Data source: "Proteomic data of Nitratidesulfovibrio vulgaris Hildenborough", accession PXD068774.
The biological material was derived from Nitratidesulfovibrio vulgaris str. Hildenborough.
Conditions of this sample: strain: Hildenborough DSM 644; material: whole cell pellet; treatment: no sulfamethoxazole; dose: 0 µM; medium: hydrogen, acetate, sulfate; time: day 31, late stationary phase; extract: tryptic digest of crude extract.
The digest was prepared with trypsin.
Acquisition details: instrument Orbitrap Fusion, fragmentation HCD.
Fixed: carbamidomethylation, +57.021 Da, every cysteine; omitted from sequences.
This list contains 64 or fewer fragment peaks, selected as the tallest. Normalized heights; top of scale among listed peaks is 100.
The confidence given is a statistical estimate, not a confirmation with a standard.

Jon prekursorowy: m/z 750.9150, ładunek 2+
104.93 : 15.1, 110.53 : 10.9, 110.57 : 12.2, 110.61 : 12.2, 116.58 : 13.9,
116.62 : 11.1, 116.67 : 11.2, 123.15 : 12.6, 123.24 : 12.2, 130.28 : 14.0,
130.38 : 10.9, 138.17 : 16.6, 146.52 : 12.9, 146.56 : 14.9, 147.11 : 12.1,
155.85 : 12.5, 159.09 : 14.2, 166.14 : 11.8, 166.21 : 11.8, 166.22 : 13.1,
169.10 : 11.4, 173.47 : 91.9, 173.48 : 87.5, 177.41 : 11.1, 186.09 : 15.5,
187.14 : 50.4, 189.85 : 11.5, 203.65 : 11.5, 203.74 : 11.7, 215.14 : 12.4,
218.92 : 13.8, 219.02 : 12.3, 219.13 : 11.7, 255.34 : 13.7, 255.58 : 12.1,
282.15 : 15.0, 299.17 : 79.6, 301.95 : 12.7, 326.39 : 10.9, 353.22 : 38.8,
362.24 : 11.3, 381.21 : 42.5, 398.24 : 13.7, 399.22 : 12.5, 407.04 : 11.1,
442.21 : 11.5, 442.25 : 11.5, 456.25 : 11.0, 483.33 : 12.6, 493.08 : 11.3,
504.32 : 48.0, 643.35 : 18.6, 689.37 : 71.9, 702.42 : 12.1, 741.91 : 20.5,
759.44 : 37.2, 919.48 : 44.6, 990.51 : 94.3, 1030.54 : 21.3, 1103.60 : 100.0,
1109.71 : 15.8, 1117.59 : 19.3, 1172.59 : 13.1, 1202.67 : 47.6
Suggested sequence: QGLVLACGPTPFLK - 0.99
Formula: C69H113N17O18S
Mass error: -1.0 ppm
Cleavages seen: 9 of 13
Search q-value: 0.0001
Species: Nitratidesulfovibrio vulgaris
Observed mass: 1499.815 Da
Assigned peaks:
1103.60  y10
990.51  y9
299.17  b3
504.32  y4
1202.67  y11
919.48  y8
381.21  b4-NH3
759.44  y7
741.91  parent-H2O++
186.09  b2
282.15  b3-NH3
398.24  b4
147.11  y1
702.42  y6